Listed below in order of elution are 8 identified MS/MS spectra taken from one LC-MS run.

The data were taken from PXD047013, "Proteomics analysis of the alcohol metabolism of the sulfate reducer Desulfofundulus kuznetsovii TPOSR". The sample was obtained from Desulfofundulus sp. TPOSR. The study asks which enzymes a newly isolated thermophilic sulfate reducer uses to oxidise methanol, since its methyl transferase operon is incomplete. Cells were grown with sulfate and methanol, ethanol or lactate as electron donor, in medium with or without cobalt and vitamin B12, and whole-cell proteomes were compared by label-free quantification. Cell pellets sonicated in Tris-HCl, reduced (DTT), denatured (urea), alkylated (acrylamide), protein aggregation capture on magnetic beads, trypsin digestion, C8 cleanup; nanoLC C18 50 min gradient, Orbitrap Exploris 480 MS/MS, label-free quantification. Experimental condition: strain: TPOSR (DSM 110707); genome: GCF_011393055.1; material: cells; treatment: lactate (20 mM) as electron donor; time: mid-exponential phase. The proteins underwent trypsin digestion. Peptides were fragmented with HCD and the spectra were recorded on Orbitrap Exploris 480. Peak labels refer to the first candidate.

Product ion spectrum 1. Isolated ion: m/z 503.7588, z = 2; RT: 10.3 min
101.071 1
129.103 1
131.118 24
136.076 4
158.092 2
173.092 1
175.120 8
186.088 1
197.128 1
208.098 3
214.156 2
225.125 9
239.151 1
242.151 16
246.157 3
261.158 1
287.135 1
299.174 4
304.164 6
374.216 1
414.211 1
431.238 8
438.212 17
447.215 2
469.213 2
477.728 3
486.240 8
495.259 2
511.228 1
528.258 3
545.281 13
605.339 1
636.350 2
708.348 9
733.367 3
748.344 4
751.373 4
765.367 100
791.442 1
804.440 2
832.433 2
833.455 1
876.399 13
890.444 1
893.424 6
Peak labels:
101.071,immonium Q
136.076,immonium Y
158.092,y1-NH3
175.120,y1
186.088,internal QG
214.156,a2
225.125,b2-NH3
242.151,b2
246.157,y2
299.174,b3
374.216,y3
414.211,y4-NH3
431.238,y4
447.215,y8 2+
528.258,y5-NH3
545.281,y5
708.348,y6
748.344,y7-NH3
765.367,y7
876.399,y8-NH3
893.424,y8
Best hit: LQGYNGQAR, probability 99%
Precursor error: +3.8 ppm

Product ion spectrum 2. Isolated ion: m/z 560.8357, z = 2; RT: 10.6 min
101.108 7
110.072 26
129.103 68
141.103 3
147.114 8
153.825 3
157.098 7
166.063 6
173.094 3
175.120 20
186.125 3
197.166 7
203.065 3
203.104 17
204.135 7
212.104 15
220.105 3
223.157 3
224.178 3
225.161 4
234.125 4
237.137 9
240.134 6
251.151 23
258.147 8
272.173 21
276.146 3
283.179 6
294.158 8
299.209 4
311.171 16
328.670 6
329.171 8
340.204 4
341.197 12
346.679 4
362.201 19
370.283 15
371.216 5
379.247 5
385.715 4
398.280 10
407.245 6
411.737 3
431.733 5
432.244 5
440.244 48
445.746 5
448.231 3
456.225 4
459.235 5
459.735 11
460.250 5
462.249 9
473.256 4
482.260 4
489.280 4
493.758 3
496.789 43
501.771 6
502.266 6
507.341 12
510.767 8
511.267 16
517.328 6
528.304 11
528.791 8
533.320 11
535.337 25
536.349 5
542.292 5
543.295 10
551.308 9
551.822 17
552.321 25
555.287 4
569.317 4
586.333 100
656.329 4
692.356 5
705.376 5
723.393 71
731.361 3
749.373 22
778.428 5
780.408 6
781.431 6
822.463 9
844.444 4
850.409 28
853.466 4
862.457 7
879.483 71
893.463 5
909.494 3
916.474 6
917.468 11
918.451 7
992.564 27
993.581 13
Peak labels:
101.108,a1
110.072,immonium H
129.103,internal GV-CO
157.098,internal GV
175.120,y1
212.104,internal PN
224.178,b2-H2O
225.161,b2-NH3
237.137,internal VH
294.158,internal GVH
299.209,b3
362.201,y6 2+
370.283,a4
398.280,b4
407.245,internal LGVH
411.737,y7 2+
431.733,y8-NH3 2+
440.244,y8 2+
448.231,internal VHPN
489.280,y4
496.789,y9 2+
507.341,a5
517.328,b5-H2O
535.337,b5
552.321,parent-NH3 2+
586.333,y5
705.376,y6-H2O
723.393,y6
822.463,y7
862.457,y8-NH3
879.483,y8
992.564,y9
Best hit: KLGVHPNSLR, probability 99%
Precursor error: +5.0 ppm

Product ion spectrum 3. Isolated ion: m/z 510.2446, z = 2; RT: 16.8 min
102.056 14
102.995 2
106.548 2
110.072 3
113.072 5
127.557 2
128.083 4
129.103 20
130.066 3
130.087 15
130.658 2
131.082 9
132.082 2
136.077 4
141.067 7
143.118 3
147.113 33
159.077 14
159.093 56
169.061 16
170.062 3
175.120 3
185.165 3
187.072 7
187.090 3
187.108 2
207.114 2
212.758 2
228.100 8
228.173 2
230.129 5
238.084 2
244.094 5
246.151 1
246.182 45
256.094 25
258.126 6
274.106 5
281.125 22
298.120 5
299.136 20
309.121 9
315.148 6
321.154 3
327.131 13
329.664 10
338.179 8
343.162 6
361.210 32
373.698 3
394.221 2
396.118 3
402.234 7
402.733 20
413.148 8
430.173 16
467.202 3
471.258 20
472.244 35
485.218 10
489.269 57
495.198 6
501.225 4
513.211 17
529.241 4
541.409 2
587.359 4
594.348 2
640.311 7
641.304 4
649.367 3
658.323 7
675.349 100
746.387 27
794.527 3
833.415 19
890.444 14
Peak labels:
102.056,a1
129.103,y1-H2O
130.087,y1-NH3
147.113,y1
159.077,a2
159.093,immonium W
169.061,b2-H2O
187.072,b2
228.173,y2-H2O
230.129,internal AW-CO
244.094,internal QD
246.182,y2
256.094,b3-H2O
258.126,internal AW
274.106,b3
315.148,internal WQ
327.131,b4-H2O
329.664,y5-NH3 2+
338.179,y5 2+
343.162,internal QDV
361.210,y3
373.698,y6 2+
430.173,internal WQD
471.258,y4-H2O
472.244,y4-NH3
489.269,y4
513.211,b5-H2O
529.241,internal WQDV
658.323,y5-NH3
675.349,y5
746.387,y6
833.415,y7
890.444,y8
Best hit: EGSAWQDVK, probability 99%
Precursor error: +2.6 ppm

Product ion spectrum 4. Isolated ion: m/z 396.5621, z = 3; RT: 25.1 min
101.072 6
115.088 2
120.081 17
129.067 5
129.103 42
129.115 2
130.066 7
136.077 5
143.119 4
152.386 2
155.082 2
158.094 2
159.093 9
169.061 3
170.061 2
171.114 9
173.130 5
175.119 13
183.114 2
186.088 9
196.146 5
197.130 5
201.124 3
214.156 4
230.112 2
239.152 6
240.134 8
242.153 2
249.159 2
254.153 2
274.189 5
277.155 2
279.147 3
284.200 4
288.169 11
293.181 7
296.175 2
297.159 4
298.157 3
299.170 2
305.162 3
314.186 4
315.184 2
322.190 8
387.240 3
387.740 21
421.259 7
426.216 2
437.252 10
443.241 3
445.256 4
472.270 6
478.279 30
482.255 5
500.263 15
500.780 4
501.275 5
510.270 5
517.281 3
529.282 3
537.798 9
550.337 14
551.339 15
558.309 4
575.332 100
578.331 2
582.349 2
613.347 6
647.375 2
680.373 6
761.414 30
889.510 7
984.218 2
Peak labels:
101.072,immonium Q
120.081,immonium F
129.115,immonium R
143.119,a2
155.082,internal PG
158.094,y1-NH3
159.093,immonium W
171.114,b2
175.119,y1
186.088,internal GQ
254.153,internal PGV
288.169,y5 2+
299.170,b3
305.162,y2-NH3
314.186,internal GQK
315.184,internal KW
322.190,y2
421.259,y3
443.241,internal QKW
445.256,y7 2+
478.279,y4
500.263,internal GQKW
500.780,y8-NH3 2+
529.282,y9-NH3 2+
537.798,y9 2+
558.309,y5-NH3
575.332,y5
613.347,b5
761.414,y6
889.510,y7
Best hit: LGQKWPGVFR, probability 99%
Precursor error: +2.8 ppm

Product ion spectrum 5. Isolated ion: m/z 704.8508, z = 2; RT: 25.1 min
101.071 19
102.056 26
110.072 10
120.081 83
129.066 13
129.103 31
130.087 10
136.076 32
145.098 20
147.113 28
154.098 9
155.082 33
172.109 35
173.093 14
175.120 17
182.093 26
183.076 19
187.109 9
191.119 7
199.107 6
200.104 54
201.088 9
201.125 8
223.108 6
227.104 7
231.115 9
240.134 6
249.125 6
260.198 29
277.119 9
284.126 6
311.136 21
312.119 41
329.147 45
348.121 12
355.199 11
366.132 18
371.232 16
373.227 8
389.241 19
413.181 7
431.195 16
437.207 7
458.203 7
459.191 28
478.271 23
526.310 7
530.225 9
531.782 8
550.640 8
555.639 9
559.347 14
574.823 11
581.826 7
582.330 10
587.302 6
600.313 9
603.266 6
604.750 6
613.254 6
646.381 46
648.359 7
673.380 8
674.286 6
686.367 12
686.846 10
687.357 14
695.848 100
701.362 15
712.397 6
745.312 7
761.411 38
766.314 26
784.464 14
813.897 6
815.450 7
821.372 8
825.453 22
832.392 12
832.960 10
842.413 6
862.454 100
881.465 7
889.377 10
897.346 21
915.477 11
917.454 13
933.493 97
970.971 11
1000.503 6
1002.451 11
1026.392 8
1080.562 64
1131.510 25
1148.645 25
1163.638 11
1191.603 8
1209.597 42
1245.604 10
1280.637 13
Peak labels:
101.071,a1
102.056,immonium E
120.081,immonium F
129.103,y1-H2O
130.087,y1-NH3
145.098,internal AT-CO
147.113,y1
155.082,internal AT-H2O
172.109,a2
173.093,internal AT
182.093,b2-H2O
183.076,b2-NH3
200.104,b2
201.088,internal AE
249.125,internal EF-CO
260.198,y2
277.119,internal EF
311.136,b3-H2O
312.119,b3-NH3
329.147,b3
371.232,y3-H2O
389.241,y3
458.203,b4-H2O
459.191,b4-NH3
530.225,b5-NH3
531.782,y10-H2O 2+
559.347,y5
646.381,y6
695.848,parent-H2O 2+
745.312,b7-H2O
761.411,y7
862.454,y8
889.377,b9-H2O
915.477,y9-H2O
933.493,y9
1002.451,b10-H2O
1080.562,y10
1131.510,b11-H2O
1191.603,y11-H2O
1209.597,y11
1280.637,y12
Best hit: QAEFATDSGIEIK, probability 90%
Precursor error: -0.8 ppm
Probable second peptide in the scan: YSDVPEKFPGIAHFHTIR, charge 3, m/z 705.37; its peaks: y1 175.120, b3 366.132, y4 526.310, y5 673.380, y10 1148.645

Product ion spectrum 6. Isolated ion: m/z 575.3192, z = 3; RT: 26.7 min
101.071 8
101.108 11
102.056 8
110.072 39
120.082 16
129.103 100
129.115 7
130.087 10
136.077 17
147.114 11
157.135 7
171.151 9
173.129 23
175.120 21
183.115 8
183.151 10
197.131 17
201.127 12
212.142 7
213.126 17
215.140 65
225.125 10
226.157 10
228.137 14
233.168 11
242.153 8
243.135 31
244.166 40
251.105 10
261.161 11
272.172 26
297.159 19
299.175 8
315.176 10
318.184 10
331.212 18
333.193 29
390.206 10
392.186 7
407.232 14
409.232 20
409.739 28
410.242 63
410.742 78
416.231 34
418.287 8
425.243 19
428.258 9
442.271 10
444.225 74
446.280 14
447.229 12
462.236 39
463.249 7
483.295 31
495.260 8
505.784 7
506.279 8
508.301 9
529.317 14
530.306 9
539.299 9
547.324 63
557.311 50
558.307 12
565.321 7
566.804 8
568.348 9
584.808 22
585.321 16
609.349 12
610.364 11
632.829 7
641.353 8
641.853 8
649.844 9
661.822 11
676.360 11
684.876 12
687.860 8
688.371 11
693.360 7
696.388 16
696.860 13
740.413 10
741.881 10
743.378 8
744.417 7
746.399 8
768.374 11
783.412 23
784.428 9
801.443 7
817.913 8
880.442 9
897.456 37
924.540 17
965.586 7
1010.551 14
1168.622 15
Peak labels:
102.056,a1
110.072,immonium H
129.115,immonium R
175.120,y1
215.140,a2
225.125,b2-H2O
243.135,b2
272.172,y2
409.232,y3
425.243,b4-H2O
508.301,y4
584.808,y11 2+
609.349,y5
641.353,y12 2+
641.853,y12 2+ isotope
676.360,y13-NH3 2+
684.876,y13 2+
696.388,y6
783.412,y7
880.442,y8-NH3
897.456,y8
1010.551,y9
1168.622,y11
Best hit: EIISIGTLNSSTVHPR, probability 99%
Precursor error: +5.4 ppm

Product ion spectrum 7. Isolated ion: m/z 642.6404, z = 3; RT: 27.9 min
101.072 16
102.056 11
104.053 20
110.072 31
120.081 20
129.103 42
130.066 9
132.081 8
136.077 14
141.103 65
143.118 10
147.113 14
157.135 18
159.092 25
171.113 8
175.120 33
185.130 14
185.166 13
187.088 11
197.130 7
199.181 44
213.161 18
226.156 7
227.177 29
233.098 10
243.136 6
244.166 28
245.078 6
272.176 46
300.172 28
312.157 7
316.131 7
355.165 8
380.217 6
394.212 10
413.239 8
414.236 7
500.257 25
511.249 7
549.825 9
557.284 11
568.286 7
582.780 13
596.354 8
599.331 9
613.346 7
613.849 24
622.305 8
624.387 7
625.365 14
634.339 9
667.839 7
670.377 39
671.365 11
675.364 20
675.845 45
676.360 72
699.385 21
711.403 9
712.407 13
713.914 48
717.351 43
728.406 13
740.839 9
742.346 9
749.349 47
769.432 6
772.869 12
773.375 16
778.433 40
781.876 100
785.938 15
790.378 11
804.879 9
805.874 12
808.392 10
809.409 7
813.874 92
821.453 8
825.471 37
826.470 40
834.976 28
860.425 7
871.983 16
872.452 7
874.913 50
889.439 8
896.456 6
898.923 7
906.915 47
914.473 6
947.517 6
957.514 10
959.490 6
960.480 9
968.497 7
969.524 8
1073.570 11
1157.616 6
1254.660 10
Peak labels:
102.056,immonium E
104.053,immonium M
120.081,immonium F
159.092,immonium W
175.120,y1
272.176,a2
300.172,b2
380.217,y6 2+
500.257,y8-H2O 2+
557.284,y4-NH3
582.780,y9 2+
717.351,y11-CH4SO 2+
740.839,y11-NH3 2+
749.349,y11 2+
781.876,y12-CH4SO 2+
813.874,y12 2+
874.913,y13-CH4SO 2+
906.915,y13 2+
Best hit: IWEFWM[Oxidation]EEGKNRER, probability 90%
Precursor error: +5.4 ppm

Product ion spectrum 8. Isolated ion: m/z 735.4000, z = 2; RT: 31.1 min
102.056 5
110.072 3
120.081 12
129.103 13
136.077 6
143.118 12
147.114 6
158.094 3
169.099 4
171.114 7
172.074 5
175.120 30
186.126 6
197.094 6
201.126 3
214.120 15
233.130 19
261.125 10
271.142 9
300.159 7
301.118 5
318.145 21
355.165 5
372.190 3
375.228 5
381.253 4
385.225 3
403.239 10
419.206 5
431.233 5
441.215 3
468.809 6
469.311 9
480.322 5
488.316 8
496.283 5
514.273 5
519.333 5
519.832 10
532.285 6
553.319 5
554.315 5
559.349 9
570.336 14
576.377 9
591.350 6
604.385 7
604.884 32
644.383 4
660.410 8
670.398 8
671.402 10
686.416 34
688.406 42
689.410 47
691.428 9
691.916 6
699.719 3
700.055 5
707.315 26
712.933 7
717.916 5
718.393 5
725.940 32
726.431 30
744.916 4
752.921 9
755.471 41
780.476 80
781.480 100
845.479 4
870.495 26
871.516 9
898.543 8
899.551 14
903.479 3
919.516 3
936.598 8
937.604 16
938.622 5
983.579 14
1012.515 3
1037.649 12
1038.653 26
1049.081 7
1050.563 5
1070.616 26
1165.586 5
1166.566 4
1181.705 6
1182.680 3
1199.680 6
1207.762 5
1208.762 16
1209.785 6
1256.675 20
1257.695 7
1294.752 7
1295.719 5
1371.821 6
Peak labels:
102.056,immonium E
129.103,y1-H2O
147.114,y1
186.126,a2
197.094,b2-NH3
214.120,b2
271.142,b3
375.228,y3
488.316,y4
559.349,y5
755.471,y7
870.495,y8
983.579,y9
1070.616,y10
1199.680,y11
1256.675,y12
Best hit: VNGESLDPVALVEK, probability 99%
Precursor error: +5.5 ppm
Probable second peptide in the scan: FRDFGQLFGPER, charge 2, m/z 734.87; its peaks: y1 175.120, b3 419.206, y6 718.393, y8 903.479, b10 1165.586